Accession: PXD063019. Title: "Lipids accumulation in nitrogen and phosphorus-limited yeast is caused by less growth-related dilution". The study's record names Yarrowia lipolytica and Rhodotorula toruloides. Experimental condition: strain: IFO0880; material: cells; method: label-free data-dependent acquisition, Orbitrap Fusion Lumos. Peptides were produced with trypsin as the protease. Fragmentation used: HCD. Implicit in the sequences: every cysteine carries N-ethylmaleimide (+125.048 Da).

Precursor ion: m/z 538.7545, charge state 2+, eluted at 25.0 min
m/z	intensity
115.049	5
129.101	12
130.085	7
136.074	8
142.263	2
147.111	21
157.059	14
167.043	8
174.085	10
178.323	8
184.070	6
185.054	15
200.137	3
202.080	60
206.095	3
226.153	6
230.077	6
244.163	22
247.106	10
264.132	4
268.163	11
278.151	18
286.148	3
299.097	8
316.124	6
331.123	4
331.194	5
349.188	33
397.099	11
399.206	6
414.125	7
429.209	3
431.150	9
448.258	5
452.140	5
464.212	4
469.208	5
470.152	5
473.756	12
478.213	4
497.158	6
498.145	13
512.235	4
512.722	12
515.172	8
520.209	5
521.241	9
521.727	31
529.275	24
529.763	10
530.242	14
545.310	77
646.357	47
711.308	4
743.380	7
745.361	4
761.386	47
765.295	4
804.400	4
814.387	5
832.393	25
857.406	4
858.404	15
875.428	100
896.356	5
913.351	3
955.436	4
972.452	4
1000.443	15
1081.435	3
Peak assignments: y1-H2O = 129.101 | y1-NH3 = 130.085 | y1 = 147.111 | a2 = 174.085 | b2-H2O = 184.070 | b2-NH3 = 185.054 | b2 = 202.080 | internal ND = 230.077 | internal PVA = 268.163 | y2 = 278.151 | b3-NH3 = 299.097 | b3 = 316.124 | internal NDT = 331.123 | y3 = 349.188 | internal PVAM = 399.206 | b4-NH3 = 414.125 | y8-H2O²⁺ = 429.209 | b4 = 431.150 | y4 = 448.258 | b5-NH3 = 515.172 | prec-NH3²⁺ = 530.242 | y5 = 545.310 | y6 = 646.357 | y7-H2O = 743.380 | y7 = 761.386 | y8-H2O = 857.406 | y8-NH3 = 858.404 | y8 = 875.428 | y9-NH3 = 972.452
Putative peptide: SNNDTPVAMK
Reliability: confident
Competing matches: none
Molecular formula: C43H73N13O17S
Calculated monoisotopic mass: 1075.4968 Da
Precursor mass error: -2.2 ppm
Bonds covered: 8 of 9
Residues whose order the peaks leave open: S1-N2